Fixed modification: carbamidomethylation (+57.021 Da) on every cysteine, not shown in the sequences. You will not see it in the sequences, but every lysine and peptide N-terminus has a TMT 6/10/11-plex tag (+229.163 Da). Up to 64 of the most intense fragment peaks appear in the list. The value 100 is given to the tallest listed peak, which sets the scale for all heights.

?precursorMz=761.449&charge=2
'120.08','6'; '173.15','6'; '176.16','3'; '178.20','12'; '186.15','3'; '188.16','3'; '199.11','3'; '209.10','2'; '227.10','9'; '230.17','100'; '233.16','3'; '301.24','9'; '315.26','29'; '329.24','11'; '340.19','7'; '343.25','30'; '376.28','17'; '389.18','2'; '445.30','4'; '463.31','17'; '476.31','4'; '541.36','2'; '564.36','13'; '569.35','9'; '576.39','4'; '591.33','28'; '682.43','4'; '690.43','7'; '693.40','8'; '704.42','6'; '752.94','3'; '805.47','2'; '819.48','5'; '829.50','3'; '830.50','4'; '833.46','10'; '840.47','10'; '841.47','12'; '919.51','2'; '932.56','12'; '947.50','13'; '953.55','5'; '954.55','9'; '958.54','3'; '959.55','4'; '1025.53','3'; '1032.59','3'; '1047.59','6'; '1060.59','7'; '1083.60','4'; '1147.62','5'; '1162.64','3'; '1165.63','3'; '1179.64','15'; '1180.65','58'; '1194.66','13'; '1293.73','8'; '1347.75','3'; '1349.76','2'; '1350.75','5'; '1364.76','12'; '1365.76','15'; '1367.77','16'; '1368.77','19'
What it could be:
1. LPELFETSK - high
Calculated monoisotopic mass: 1520.8856 Da
Intensity explained: 43%
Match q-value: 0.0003
Precursor neutral mass: 1520.883 Da
Ion assignments:
120.08	Imm-F
230.17	intact tag
315.26	a1
340.19	int PEL
343.25	b1
376.28	y1
445.30	y2-H2O
463.31	y2
541.36	a3
564.36	y3
569.35	b3
682.43	b4
693.40	y4
752.94	precursor-NH3(2+)
829.50	b5
840.47	y5
953.55	y6
958.54	b6
1179.64	y8

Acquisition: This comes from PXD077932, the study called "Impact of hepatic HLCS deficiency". Origin (species): Mus musculus. Conditions of this sample: run type: fraction series; material: liver; genotype: Hlcs floxed; time: 24 h fasted; tmt mix: eGFP-injected control and iCre-injected Hlcs liver knockout; fraction: 10. The protease used was trypsin. Acquired on Orbitrap Fusion Lumos with HCD.